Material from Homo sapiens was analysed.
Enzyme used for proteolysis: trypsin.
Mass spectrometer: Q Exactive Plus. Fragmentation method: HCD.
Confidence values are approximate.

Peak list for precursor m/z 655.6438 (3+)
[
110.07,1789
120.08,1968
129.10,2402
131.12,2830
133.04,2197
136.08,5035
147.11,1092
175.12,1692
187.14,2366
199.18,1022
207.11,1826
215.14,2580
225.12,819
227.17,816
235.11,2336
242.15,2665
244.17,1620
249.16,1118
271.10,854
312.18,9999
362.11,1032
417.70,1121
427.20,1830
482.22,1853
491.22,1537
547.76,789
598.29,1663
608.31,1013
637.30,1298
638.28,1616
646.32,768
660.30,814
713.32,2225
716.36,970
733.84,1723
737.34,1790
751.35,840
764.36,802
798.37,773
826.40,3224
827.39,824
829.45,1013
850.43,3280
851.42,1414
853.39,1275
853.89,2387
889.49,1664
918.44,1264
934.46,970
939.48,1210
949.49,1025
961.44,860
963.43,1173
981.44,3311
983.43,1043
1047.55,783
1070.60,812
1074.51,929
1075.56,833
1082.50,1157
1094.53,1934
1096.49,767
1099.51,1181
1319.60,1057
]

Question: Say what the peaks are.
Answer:
mz,ion
147.11,y1
598.29,y5
713.32,y6
826.40,y7
939.48,y8
1099.51,y9
1319.60,y11
660.30,y11^2
733.84,y12^2
242.15,b2
646.32,b5
129.10,y1-H2O
1082.50,y9-NH3
853.39,y14-H2O^2
225.12,b2-NH3
482.22,b4-NH3
110.07,immonium H
120.08,immonium F
133.04,immonium C(cam)
136.08,immonium Y
853.89,y14-H2O^2 isotope

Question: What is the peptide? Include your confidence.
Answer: LQQEFGYC[Carbamidomethyl]ILDGHQEK
Posterior probability: 99%
Close rivals: none close

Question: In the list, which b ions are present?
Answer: b2 and b5.

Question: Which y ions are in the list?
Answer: y1, y5, y6, y7, y8, y9, y11 and y12.